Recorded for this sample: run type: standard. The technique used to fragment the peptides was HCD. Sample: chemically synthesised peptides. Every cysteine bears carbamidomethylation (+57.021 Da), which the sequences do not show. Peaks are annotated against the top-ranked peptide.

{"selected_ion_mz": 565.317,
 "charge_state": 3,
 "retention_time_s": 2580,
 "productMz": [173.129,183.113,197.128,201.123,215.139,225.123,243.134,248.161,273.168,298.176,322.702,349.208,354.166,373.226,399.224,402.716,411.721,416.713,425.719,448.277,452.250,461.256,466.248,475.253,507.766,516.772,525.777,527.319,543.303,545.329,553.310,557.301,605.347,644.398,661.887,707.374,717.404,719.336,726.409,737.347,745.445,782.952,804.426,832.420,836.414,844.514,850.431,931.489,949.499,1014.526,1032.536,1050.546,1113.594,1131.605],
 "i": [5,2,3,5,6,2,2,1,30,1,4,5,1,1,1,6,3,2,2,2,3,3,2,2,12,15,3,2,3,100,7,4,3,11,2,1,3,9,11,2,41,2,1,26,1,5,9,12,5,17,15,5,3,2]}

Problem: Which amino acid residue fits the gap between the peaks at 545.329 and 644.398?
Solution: Spacing 99.069 -> valine (V), residue mass 99.068.

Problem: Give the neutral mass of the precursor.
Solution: 1692.929 Da. Working: subtract the proton mass 1.00728 from the m/z, then multiply by 3.

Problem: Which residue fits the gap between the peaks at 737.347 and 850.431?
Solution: The residue mass of leucine or isoleucine (L/I) is 113.084, which matches the gap of 113.084.

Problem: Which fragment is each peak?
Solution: 248.161 [y2]; 349.208 [y3]; 448.277 [y4]; 545.329 [y5]; 273.168 [y5(2+)]; 644.398 [y6]; 322.702 [y6(2+)]; 745.445 [y7]; 373.226 [y7(2+)]; 844.514 [y8]; 605.347 [y11(2+)]; 661.887 [y12(2+)]; 726.409 [y13(2+)]; 782.952 [y14(2+)]; 243.134 [b2]; 737.347 [b6]; 850.431 [b7]; 425.719 [b7(2+)]; 949.499 [b8]; 475.253 [b8(2+)]; 1050.546 [b9]; 525.777 [b9(2+)]; 527.319 [y5-H2O]; 717.404 [y13-H2O(2+)]; 225.123 [b2-H2O]; 354.166 [b3-H2O]; 719.336 [b6-H2O]; 832.420 [b7-H2O]; 416.713 [b7-H2O(2+)]; 931.489 [b8-H2O]; 466.248 [b8-H2O(2+)]; 1032.536 [b9-H2O]; 516.772 [b9-H2O(2+)]; 1131.605 [b10-H2O]; 215.139 [a2]; 173.129 [VT-CO internal]; 183.113 [VT-H2O internal]; 197.128 [VP internal]; 201.123 [VT internal]; 298.176 [TVP internal]; 399.224 [PVTT internal]

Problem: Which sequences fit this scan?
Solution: ELELHDLVTVPVTTK
Match confidence: 99%
Could also be: none found

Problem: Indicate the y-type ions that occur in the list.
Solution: y2, y3, y4, y5, y6, y7, y8, y11, y12, y13 and y14.

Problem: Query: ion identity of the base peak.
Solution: That peak, m/z 545.329, is y5: the last 5 residues (PVTTK), charge 1+.

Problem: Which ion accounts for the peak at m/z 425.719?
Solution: At m/z 425.719: b7(2+), corresponding to the first 7 residues (ELELHDL), charge 2+.

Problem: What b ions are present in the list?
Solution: b2, b6, b7, b8 and b9.